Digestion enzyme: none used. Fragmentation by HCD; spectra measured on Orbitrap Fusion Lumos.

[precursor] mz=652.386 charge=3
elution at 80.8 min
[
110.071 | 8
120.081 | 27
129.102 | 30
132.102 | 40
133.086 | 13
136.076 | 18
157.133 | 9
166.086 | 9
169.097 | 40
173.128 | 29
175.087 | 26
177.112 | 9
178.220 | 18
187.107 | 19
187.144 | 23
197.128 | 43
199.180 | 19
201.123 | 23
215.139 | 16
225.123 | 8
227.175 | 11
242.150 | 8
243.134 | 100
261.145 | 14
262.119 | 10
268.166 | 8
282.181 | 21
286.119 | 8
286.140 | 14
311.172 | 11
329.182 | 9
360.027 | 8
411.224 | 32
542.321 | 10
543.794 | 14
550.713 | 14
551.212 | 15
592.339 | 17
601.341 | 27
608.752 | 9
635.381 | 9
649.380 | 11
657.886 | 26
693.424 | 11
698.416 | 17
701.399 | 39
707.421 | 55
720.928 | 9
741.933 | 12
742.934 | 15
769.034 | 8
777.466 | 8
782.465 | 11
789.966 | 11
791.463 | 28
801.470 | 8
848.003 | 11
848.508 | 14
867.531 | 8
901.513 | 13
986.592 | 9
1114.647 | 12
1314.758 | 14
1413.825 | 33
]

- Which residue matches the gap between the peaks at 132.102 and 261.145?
  The step is 129.043; glutamate (E) has residue mass 129.043 and matches it.

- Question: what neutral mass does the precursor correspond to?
  1954.136 Da, found by subtracting 1.00728 from the m/z and multiplying the difference by 3.

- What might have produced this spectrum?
  LSEKKISSIQSIVPALEI - confident

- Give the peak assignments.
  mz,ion
132.10,y1
261.15,y2
542.32,y5
201.12,b2
986.59,b9
1114.65,b10
601.34,b11²⁺
1314.76,b12
657.89,b12²⁺
1413.83,b13
707.42,b13²⁺
791.46,b15²⁺
848.00,b16²⁺
243.13,y2-H2O
592.34,b11-H2O²⁺
649.38,b12-NH3²⁺
698.42,b13-H2O²⁺
782.47,b15-H2O²⁺
173.13,a2
169.10,int. PA
197.13,int. VP
242.15,int. IQ
268.17,int. VPA
282.18,int. PAL
311.17,int. SIQ-H2O
329.18,int. SIQ
411.22,int. PALE
848.51,b16²⁺ 13C

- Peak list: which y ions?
  y1, y2 and y5.

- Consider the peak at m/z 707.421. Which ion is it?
  m/z 707.421 is identified as b13²⁺, representing the first 13 residues (LSEKKISSIQSIV), charge 2+.